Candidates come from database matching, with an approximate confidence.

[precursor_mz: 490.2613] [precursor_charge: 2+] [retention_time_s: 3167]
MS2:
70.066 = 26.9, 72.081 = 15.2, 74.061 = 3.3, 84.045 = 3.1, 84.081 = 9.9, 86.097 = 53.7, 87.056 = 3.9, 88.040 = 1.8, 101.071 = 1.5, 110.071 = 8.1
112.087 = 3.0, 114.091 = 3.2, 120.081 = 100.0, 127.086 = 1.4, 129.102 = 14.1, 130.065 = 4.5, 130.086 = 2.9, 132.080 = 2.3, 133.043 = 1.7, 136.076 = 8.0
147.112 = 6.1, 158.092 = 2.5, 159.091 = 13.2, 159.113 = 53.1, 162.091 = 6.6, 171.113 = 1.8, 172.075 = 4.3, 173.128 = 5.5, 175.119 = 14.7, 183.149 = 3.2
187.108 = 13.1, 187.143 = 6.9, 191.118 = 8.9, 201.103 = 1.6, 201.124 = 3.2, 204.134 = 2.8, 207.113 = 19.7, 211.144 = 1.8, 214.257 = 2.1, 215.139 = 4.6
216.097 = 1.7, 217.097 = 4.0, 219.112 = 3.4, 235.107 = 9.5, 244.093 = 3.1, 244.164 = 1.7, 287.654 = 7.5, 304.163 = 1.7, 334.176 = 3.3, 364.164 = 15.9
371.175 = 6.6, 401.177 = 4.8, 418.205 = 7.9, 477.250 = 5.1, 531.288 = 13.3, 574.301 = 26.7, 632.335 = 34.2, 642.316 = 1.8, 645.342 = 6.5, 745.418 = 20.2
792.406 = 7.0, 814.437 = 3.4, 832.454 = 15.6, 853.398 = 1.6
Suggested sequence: FSLTINER (highly likely, 90%)
Theoretical neutral mass: 978.5134 Da | Mass error: -5.5 ppm | Intensity explained: 53%
Peak assignments:
* 74.061 = T immonium
* 84.045 = E-H2O immonium
* 86.097 = L/I immonium
* 87.056 = N immonium
* 112.087 = R-NH3 immonium
* 120.081 = F immonium
* 158.092 = y1-NH3
* 173.128 = internal SL-CO
* 175.119 = y1
* 187.143 = internal LT-CO
* 201.124 = internal SL
* 207.113 = a2
* 215.139 = internal LT
* 216.097 = internal NE-CO
* 217.097 = b2-H2O
* 235.107 = b2
* 244.093 = internal NE
* 304.163 = y2
* 401.177 = y3-NH3
* 418.205 = y3
* 531.288 = y4
* 632.335 = y5
* 745.418 = y6
* 814.437 = y7-H2O
* 832.454 = y7

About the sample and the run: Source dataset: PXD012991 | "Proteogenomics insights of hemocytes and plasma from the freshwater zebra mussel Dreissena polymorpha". Sample origin: Dreissena polymorpha. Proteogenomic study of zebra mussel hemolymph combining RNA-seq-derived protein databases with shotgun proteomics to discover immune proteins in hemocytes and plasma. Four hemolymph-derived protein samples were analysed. The proteins underwent trypsin digestion. MS instrument: Q Exactive.